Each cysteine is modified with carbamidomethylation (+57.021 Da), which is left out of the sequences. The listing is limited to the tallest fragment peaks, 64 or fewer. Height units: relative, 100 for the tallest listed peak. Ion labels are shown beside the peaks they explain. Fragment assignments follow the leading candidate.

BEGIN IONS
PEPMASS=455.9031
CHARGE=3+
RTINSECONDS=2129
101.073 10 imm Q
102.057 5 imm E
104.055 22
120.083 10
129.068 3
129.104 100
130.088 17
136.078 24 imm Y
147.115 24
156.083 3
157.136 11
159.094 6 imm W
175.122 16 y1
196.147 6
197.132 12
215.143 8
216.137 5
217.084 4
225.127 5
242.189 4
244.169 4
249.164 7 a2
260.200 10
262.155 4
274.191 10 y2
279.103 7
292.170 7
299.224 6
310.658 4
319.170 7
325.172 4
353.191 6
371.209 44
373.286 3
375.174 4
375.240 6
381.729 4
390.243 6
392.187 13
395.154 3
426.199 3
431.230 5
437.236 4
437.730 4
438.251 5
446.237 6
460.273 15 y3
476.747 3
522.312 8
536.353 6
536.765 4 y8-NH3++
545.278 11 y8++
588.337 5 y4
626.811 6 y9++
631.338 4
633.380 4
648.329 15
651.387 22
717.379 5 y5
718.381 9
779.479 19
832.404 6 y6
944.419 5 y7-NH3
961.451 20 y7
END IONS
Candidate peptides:
#1 IYKEDEQWVR (0.99)
Modifications: none
Backbone bonds with an ion: 9 of 9
Stretches of unproven order: none

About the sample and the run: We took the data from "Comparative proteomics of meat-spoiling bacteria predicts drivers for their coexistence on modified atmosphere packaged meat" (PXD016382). Sample conditions: material: bacterial cells; medium: meat simulation medium; time: exponential growth phase. The peptides result from digestion with trypsin. Acquisition details: instrument Q Exactive HF-X, fragmentation HCD.